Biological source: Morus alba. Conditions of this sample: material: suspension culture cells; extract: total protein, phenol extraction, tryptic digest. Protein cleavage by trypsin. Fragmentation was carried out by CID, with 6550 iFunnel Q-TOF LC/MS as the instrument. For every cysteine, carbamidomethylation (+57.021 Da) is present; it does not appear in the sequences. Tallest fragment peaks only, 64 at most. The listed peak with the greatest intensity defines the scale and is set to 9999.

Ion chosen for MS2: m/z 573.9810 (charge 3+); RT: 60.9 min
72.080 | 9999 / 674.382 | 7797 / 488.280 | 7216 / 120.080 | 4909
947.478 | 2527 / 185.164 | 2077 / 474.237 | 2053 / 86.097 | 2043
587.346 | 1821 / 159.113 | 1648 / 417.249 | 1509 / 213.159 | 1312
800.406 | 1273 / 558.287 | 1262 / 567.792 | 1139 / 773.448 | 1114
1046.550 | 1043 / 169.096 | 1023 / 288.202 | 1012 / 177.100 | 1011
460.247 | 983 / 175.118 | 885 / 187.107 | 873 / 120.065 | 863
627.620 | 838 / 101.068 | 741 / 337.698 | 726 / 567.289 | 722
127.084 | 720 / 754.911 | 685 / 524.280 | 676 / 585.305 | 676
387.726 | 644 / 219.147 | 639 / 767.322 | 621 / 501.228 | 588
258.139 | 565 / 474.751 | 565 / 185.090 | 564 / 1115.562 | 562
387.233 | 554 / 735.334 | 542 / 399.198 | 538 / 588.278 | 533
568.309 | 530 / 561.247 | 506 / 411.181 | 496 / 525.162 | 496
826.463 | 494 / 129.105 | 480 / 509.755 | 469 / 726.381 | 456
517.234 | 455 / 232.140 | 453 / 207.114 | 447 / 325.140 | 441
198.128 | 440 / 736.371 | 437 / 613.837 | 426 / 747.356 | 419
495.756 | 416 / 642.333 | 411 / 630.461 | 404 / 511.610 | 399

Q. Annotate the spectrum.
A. 175.12 y1, 288.20 y2, 417.25 y3, 488.28 y4, 587.35 y5, 674.38 y6, 337.70 y6 2+, 773.45 y7, 387.23 y7 2+, 213.16 b2, 642.33 b6, 800.41 b8, 947.48 b9, 474.24 b9 2+, 1046.55 b10, 567.29 b11 2+, 726.38 b7-NH3, 1115.56 b11-H2O, 558.29 b11-H2O 2+, 185.16 a2, 568.31 prec-NH3 3+, 159.11 VS-CO internal, 169.10 VS-H2O internal, 187.11 VS internal, 72.08 Imm-V, 86.10 Imm-L/I, 120.08 Imm-F

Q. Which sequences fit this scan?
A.
* VLDKDATGFVSVAELR	0.99

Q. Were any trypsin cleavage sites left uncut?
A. 1 (after K4).